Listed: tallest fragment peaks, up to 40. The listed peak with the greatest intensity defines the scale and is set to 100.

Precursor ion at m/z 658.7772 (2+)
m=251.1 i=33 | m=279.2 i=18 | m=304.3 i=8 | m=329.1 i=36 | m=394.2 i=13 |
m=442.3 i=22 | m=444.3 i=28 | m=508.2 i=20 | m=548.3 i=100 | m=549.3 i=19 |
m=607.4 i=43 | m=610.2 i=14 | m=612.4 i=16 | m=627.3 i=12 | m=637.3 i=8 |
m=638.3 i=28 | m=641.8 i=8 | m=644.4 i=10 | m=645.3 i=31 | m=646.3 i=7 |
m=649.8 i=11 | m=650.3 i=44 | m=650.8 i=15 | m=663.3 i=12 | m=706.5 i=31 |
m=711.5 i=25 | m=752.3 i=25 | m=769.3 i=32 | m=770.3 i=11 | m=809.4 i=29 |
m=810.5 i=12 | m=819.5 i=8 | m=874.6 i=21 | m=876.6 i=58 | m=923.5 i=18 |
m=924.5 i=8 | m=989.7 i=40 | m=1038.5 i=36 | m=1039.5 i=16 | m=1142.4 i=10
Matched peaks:
251.1	a(2)
279.2	b(2)
304.3	y(2)
394.2	b(3)
508.2	b(4)
548.3	y(4)
549.3	y(4) isotope
637.3	b(5)-H2O
638.3	b(5)-NH3
644.4	y(5)-H2O
645.3	y(5)-NH3
646.3	y(5)-NH3 isotope
649.8	prec-H2O++
752.3	b(6)-NH3
769.3	b(6)
770.3	b(6) isotope
809.4	y(6)
810.5	y(6) isotope
923.5	y(7)
924.5	y(7) isotope
1038.5	y(8)
1039.5	y(8) isotope
1142.4	b(9)
Match: DYDNFNPFER (confident)
Molecular formula: C59H77N15O20
Matched intensity: 54%
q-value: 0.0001
Measured neutral mass: 1315.540 Da

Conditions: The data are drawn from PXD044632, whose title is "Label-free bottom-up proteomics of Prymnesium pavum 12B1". Species: Prymnesium parvum. Sample details: strain: 12B1; material: lyophilized cell pellet; extract: tryptic peptides (urea/SDS lysate). The peptides result from digestion with trypsin. Mass spectrometer Orbitrap Fusion, fragmentation CID. Fragment masses are of low resolution, good to about 0.5 m/z.